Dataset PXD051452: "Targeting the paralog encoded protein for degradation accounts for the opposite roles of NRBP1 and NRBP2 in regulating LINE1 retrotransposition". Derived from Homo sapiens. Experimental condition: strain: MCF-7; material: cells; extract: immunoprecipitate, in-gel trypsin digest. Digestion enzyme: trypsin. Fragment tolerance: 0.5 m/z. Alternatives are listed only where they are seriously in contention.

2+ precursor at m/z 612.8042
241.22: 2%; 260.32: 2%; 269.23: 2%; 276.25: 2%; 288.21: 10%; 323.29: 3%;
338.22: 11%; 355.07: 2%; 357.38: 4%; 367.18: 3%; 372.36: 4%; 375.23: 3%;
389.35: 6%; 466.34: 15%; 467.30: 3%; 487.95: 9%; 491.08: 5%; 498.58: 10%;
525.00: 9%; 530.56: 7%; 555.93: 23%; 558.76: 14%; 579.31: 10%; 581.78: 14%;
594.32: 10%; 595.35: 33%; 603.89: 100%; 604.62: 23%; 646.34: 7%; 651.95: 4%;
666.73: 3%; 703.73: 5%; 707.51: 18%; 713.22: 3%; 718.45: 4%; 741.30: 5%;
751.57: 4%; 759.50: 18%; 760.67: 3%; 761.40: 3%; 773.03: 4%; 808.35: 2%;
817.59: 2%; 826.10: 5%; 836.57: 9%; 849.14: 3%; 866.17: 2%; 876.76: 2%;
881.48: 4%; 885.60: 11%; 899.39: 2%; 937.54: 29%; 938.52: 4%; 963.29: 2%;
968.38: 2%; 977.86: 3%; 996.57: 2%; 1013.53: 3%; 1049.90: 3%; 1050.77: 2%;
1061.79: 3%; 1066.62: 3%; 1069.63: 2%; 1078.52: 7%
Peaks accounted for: precursor-H2O++ = 603.89, y7 = 937.54, b6 = 759.50, y5 = 707.51, y3 = 466.34, y2 = 338.22, b2 = 288.21, y4 = 579.31, y6 = 836.57, b5 = 646.34, b3 = 389.35, y7 M+1 = 938.52, b3-NH3 = 372.36, y3 M+1 = 467.30, b6 M+1 = 760.67
Assignment: (+26)-FNTEQIQYR (prob. 85%)
PTMs: an acetaldehyde adduct on the N-terminus | Calculated mass: 1223.5935 Da | Precursor mass error: +0.3 ppm | Share of listed intensity explained: 47% | Bonds covered: 6 of 8 | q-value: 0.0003 | From protein: Protein FAM83B (FAM83B, Q5T0W9) | Taxon: Homo sapiens | Order not fixed by the main ion series: F1-N2, Y8-R9